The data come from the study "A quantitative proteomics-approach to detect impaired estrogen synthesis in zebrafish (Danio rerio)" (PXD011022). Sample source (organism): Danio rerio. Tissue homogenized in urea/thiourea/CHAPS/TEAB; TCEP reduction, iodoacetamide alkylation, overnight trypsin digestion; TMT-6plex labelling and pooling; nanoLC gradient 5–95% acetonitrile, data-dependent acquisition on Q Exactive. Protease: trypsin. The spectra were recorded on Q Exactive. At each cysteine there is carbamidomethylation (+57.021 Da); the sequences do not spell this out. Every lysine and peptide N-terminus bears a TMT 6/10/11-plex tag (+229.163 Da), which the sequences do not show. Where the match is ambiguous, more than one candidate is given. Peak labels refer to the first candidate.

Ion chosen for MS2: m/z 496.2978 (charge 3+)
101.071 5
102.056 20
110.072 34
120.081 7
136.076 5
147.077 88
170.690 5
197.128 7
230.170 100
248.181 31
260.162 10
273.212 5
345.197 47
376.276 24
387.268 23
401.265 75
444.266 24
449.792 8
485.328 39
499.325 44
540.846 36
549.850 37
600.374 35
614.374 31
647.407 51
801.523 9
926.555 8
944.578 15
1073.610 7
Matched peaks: 101.07 -> immonium Q; 102.06 -> immonium E; 147.08 -> y1+; 197.13 -> internal PV; 230.17 -> intact tag; 260.16 -> y2+; 345.20 -> b1+; 401.27 -> b3++; 444.27 -> b2+; 449.79 -> b4++; 499.33 -> b5++; 540.85 -> b6-H2O++; 549.85 -> b6++; 614.37 -> b7++; 801.52 -> b3+
Candidate sequences:
1) DVKPVTEIQ [high]
PTMs: only the fixed ones
Formula: C61[13C]8H117N13[15N]2O20
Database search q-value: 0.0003
Species: Danio rerio